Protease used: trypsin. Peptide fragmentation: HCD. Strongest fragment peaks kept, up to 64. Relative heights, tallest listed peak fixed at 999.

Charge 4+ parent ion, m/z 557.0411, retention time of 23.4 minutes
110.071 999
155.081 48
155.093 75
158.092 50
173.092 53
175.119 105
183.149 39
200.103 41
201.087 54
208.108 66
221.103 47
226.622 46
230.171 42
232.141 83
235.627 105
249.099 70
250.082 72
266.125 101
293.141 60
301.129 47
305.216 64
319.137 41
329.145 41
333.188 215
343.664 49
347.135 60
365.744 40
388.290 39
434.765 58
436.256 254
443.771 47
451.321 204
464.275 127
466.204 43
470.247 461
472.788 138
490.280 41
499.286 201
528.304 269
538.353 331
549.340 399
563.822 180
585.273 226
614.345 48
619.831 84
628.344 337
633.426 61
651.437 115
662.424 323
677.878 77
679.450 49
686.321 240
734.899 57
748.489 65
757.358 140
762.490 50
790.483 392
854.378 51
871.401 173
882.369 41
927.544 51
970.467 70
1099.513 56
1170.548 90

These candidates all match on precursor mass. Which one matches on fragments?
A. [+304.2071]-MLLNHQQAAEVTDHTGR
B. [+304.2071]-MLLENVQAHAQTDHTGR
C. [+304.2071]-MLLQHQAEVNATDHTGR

Result: C, [+304.2071]-MLLQHQAEVNATDHTGR. Counting the matched b and y ions gives 12 for A, 12 for B and 25 for C.

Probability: 99%
Identified fragments: 175.119 y1 | 232.141 y2 | 333.188 y3 | 470.247 y4 | 235.627 y4(2+) | 585.273 y5 | 293.141 y5(2+) | 686.321 y6 | 343.664 y6(2+) | 757.358 y7 | 871.401 y8 | 970.467 y9 | 1099.513 y10 | 1170.548 y11 | 436.256 b1 | 549.340 b2 | 662.424 b3 | 790.483 b4 | 927.544 b5 | 464.275 b5(2+) | 528.304 b6(2+) | 563.822 b7(2+) | 628.344 b8(2+) | 677.878 b9(2+) | 734.899 b10(2+) | 158.092 y1-17 | 226.622 y4-18(2+) | 854.378 y8-17 | 619.831 b8-17(2+) | 762.490 a4 | 155.081 int(AT-18) | 173.092 int(AT) | 200.103 int(QA) | 201.087 int(AE) | 266.125 int(QH) | 329.145 int(QAE) | 466.204 int(HQAE) | 110.071 H immonium | 305.216 whole tag